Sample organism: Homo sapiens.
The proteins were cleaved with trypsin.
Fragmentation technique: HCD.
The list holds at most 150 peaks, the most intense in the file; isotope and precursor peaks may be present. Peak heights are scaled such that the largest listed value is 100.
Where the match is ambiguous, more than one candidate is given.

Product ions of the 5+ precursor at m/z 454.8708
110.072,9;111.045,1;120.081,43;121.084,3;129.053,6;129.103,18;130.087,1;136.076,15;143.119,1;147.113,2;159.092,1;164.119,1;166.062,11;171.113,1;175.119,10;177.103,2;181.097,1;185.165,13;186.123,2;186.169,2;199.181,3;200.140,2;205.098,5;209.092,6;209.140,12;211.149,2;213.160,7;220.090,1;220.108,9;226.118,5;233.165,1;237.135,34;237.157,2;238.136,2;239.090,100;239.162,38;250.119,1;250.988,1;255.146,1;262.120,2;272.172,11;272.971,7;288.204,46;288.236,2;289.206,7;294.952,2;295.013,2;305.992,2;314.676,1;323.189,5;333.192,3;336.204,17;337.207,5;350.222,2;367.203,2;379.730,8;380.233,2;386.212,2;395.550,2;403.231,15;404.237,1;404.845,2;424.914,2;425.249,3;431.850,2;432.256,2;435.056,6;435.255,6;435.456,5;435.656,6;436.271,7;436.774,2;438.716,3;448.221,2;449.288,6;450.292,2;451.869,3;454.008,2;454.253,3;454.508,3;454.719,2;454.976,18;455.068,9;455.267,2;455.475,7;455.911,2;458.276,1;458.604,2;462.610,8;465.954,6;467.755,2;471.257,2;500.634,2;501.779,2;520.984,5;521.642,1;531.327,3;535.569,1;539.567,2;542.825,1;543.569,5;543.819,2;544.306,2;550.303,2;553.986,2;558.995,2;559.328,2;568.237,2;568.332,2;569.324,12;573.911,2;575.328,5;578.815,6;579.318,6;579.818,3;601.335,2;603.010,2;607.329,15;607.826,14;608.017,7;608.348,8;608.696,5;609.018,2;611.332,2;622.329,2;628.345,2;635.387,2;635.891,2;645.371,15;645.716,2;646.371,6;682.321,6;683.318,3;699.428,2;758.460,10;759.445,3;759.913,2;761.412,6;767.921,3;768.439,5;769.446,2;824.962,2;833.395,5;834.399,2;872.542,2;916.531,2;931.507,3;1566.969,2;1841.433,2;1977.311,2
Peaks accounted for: y1 +R 175.119 | y2 +I 288.204 | y3 +D 403.231 | y4 +K 531.327 | y5 +N 645.371 | y5 2+ 323.189 | y6 +I 758.460 | y6 2+ 379.730 | y7 2+ +L 436.271 | y9 2+ +NV 542.825 | y11 2+ +GK 635.387 | y13 3+ +YK 520.984 | y14 3+ +N 558.995 | y15 3+ +F 608.017 | y16 3+ +I 645.716 | y18 5+ +HV 435.056 | b2 +VH 237.135 | b3 +V 336.204 | b4 +I 449.288 | y5-NH3 628.345 | y5-NH3 2+ 314.676 | a2 209.140 | precursor 4+ 568.332 | int(HVI) 350.222 | int(INKD) 471.257 | immonium H 110.072 | immonium F 120.081 | immonium Y 136.076 | immonium F 13C 121.084 | b2 13C 238.136 | y2 13C 289.206 | b3 13C 337.207 | y6 2+ 13C 380.233 | y3 13C 404.237 | y18 5+ 13C 435.255 | y18 5+ 13C2 435.456 | y18 5+ 13C3 435.656 | y7 2+ 13C 436.774 | b4 13C 450.292 | y14 3+ 13C 559.328 | y15 3+ 13C 608.348 | y11 2+ 13C 635.891 | y5 13C 646.371
Peptide matches:
#1 VHVIFNYKGKNVLINKDIR (99%)
Calculated mass: 2269.3059 Da | Bond coverage: 15 of 18 | Protein: Calreticulin (CALR, P27797) | Measured neutral mass: 2269.318 Da | Order not fixed by the main ion series: Y7-K8, G9-K10, N11-V12